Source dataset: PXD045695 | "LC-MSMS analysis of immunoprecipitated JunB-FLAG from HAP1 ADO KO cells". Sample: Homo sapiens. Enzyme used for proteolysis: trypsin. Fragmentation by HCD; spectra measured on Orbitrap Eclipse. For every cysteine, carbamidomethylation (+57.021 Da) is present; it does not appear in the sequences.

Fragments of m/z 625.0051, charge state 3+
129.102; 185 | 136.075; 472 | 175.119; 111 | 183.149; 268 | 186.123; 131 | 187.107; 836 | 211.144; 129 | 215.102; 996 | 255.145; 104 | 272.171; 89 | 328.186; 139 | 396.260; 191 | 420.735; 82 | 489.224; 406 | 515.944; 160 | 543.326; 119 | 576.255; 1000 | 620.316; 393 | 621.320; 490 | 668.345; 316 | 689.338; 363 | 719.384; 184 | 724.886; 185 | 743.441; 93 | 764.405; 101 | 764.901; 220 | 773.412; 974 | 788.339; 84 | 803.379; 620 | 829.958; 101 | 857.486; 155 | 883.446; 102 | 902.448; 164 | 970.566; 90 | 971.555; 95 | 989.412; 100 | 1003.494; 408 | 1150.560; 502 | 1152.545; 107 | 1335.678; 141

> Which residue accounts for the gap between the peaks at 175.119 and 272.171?
The peaks are 97.052 apart, matching proline (P) with residue mass 97.053.

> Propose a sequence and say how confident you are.
DVLPLGKFTVNLSGCPR - secure, 99%

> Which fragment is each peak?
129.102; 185 n/a | 136.075; 472 n/a | 175.119; 111 y1 | 183.149; 268 int(LP-CO) | 186.123; 131 int(GK) | 187.107; 836 a2 | 211.144; 129 int(LP) | 215.102; 996 b2 | 255.145; 104 y2-NH3 | 272.171; 89 y2 | 328.186; 139 b3 | 396.260; 191 int(PLGK) | 420.735; 82 n/a | 489.224; 406 y4 | 515.944; 160 y14^3 | 543.326; 119 int(PLGKF) | 576.255; 1000 y5 | 620.316; 393 n/a | 621.320; 490 n/a | 668.345; 316 y12^2 | 689.338; 363 y6 | 719.384; 184 n/a | 724.886; 185 y13^2 | 743.441; 93 n/a | 764.405; 101 y14-H2O^2 | 764.901; 220 y14-NH3^2 | 773.412; 974 y14^2 | 788.339; 84 n/a | 803.379; 620 y7 | 829.958; 101 y15^2 | 857.486; 155 n/a | 883.446; 102 n/a | 902.448; 164 y8 | 970.566; 90 n/a | 971.555; 95 b9 | 989.412; 100 n/a | 1003.494; 408 y9 | 1150.560; 502 y10 | 1152.545; 107 n/a | 1335.678; 141 y12